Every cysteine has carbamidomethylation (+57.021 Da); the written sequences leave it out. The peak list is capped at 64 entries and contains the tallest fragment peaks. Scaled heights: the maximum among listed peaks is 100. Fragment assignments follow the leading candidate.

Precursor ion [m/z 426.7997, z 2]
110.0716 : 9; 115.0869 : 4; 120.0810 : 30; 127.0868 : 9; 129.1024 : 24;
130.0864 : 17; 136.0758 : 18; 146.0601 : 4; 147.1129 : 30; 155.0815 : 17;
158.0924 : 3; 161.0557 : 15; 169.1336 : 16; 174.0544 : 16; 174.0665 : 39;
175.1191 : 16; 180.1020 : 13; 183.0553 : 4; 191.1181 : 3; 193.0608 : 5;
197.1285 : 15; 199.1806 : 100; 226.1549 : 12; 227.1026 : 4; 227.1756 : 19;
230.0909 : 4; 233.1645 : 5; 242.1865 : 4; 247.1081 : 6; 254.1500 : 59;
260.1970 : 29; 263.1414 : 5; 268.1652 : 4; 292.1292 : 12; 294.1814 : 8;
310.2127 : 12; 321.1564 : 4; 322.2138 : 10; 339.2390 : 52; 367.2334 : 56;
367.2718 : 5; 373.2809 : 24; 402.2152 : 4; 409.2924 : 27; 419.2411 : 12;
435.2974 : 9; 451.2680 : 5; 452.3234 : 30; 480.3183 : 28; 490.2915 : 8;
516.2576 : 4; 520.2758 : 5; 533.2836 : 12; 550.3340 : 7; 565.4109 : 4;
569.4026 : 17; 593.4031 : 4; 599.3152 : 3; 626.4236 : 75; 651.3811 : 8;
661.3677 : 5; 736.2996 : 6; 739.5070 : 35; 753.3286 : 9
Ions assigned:
- a2, 199.1806
- y6, 626.4236
- internal GPV, 254.1500
- internal LGPV, 367.2334
- y7, 739.5070
- a5, 452.3234
- y1, 147.1129
- y2, 260.1970
- b5, 480.3183
- y1-H2O, 129.1024
- y3, 373.2809
- b2, 227.1756
- y5, 569.4026
- y1-NH3, 130.0864
- internal PVI, 310.2127
- internal LGP, 268.1652
- y2-H2O, 242.1865
- b6, 593.4031
- a6, 565.4109
Proposed peptide: ILGPVIIK
Probability correct: 85%
Modified residues: none; Calculated monoisotopic mass: 851.5844 Da; Share of listed intensity explained: 54%; Bond coverage: 6 of 7

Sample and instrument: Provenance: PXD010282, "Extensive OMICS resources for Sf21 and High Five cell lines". Species listed for the study: Spodoptera frugiperda and Trichoplusia ni. Conditions of this sample: strain: Sf21; material: cells; extract: tryptic peptides, high pH reversed-phase prefractionated; method: MaxQuant Andromeda peak list, HCD FTMS. The peptides result from digestion with trypsin. The peak lists were processed by MaxQuant, which moves fragments of known charge to their 1+ m/z.